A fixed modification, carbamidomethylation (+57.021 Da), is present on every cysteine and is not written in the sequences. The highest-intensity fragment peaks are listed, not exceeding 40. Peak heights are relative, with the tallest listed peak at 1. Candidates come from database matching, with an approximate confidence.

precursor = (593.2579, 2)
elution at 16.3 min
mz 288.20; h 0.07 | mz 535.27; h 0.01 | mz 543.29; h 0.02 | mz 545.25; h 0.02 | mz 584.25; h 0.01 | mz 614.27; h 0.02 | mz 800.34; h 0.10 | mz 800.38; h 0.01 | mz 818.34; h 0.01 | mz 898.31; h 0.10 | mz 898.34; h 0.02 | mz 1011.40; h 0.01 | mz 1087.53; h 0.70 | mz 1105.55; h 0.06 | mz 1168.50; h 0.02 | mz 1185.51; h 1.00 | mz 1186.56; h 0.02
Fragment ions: 288.20 -> y2 +LR | 545.25 -> b4 | 898.31 -> b7 +S(ph)AD | 1011.40 -> b8 +L | 543.29 -> y5-H3PO4 | 818.34 -> y7-H3PO4 | 614.27 -> b5-H3PO4 | 800.34 -> b7-H3PO4 | 584.25 -> precursor-H2O 2+ | 1185.51 -> precursor
Candidate: LRCDS(ph)ADLR (99%)
Formula: C43H77N16O19PS | Precursor mass error: +0.3 ppm | Share of listed intensity explained: 62% | Bond coverage: 3 of 8 | From protein: Bcl-2-associated transcription factor 1 (BCLAF1, Q9NYF8) | Measured neutral mass: 1184.501 Da | Order taken from the database: L1-D4, S5-D7

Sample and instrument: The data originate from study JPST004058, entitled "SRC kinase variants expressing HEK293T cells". Sampled organism(s): Homo sapiens. Sample details: strain: HEK293T; material: cell lysate; extract: TiO2 phosphopeptide enrichment. Enzyme used for proteolysis: trypsin.